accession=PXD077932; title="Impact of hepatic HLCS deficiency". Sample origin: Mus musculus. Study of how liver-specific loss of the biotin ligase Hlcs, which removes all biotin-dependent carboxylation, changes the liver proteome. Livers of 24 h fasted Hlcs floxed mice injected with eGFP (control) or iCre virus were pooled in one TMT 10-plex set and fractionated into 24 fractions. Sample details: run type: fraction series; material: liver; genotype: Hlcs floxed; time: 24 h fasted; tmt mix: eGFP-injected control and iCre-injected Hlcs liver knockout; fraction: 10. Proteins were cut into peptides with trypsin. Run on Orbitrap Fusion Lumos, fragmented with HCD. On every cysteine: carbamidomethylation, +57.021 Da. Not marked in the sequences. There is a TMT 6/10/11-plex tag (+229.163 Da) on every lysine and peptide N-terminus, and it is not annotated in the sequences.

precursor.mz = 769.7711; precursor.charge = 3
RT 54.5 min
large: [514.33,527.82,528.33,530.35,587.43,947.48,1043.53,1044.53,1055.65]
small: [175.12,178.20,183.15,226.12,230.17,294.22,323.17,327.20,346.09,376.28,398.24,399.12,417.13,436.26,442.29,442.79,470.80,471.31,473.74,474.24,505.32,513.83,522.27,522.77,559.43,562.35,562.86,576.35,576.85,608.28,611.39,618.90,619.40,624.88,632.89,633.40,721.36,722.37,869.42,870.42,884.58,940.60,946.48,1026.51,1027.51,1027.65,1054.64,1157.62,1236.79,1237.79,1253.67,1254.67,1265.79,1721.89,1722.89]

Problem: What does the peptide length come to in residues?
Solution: Residue count: 17.

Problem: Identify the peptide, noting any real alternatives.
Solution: KPAQGNPLPPQIFNGDR (99%)

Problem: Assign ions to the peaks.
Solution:
y1: 175.12
y5: 608.28
y6: 721.36
y8: 946.48
y8^2+: 473.74
y9: 1043.53
y9^2+: 522.27
y11: 1253.67
b1: 587.43
b1^2+: 294.22
b4^2+: 442.29
b5: 940.60
b5^2+: 470.80
b6: 1054.64
b6^2+: 527.82
b7^2+: 576.35
b8^2+: 632.89
y9-NH3: 1026.51
a1: 559.43
int PPQ: 323.17
int LPPQ: 436.26
whole tag: 230.17
y8^2+ isotope: 474.24
b6^2+ isotope: 528.33
y9-NH3 isotope: 1027.51

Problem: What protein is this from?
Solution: SH3 domain-binding glutamic acid-rich-like protein 2 (Sh3bgrl2, Q8BG73), residues 58 to 74.

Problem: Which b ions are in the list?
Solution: b1, b4, b5, b6, b7 and b8.

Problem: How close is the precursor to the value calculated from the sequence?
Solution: Compared with the calculated m/z (769.7706), the error amounts to +0.6 ppm.

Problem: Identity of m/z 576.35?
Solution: The annotation at m/z 576.35 is b7^2+, which stands for the first 7 residues (KPAQGNP), charge 2+.